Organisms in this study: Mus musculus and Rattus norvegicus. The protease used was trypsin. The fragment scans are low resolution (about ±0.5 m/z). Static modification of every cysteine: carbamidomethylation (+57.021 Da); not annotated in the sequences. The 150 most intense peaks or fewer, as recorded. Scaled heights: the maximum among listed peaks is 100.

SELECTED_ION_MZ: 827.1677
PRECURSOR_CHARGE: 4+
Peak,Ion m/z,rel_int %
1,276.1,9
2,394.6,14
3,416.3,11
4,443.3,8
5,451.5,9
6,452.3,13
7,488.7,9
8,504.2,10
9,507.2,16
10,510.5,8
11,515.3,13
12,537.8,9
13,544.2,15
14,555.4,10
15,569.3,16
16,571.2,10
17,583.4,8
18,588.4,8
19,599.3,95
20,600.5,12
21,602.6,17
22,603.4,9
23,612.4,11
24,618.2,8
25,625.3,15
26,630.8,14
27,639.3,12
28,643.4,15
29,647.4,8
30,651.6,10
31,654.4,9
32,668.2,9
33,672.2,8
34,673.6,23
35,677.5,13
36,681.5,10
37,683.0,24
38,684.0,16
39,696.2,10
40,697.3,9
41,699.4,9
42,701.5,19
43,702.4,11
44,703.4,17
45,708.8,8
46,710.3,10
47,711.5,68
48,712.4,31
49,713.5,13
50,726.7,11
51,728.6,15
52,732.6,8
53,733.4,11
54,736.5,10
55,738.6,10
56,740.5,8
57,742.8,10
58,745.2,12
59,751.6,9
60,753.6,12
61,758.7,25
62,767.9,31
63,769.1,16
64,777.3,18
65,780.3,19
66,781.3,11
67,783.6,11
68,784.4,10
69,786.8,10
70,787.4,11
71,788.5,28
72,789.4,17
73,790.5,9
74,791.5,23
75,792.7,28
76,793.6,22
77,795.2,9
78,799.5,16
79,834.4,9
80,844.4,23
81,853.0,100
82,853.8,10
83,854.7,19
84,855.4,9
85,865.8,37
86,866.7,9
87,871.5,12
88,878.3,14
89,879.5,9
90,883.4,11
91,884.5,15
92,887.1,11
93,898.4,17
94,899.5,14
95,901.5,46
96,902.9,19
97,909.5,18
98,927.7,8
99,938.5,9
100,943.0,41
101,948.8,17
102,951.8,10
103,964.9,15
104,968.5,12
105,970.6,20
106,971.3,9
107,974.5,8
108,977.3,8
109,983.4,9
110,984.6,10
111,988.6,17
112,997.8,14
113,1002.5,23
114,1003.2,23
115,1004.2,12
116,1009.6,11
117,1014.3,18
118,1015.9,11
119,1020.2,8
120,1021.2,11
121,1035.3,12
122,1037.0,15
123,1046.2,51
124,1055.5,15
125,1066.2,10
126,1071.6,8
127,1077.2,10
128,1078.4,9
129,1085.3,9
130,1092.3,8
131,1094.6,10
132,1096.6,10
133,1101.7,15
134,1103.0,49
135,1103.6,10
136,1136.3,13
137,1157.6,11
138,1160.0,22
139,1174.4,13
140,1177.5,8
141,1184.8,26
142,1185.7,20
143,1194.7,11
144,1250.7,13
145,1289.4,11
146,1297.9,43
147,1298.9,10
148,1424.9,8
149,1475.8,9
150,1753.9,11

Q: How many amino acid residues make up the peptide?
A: It contains 31 residues.

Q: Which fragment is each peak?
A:
452.3 y_3 +NYR
599.3 y_4 +F
783.6 y_6 +AI
898.4 y_7 +D
711.5 y_12^2
767.9 y_13^2 +L
853.0 y_15^2 +GL
1002.5 y_18^2 +GEL
1046.2 y_19^2 +S
1103.0 y_20^2 +N
788.5 b_8
901.5 b_9 +L
988.6 b_10 +S
943.0 b_19^2
1297.9 b_26^2
699.4 b_7-18
883.4 b_9-18
884.5 b_9-17
1136.3 b_23^2 or y_9
789.4 b_8 13C

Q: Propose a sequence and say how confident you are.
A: VYDQGGPALSLNSGELGLLGDLTHDAIFNYR - very strong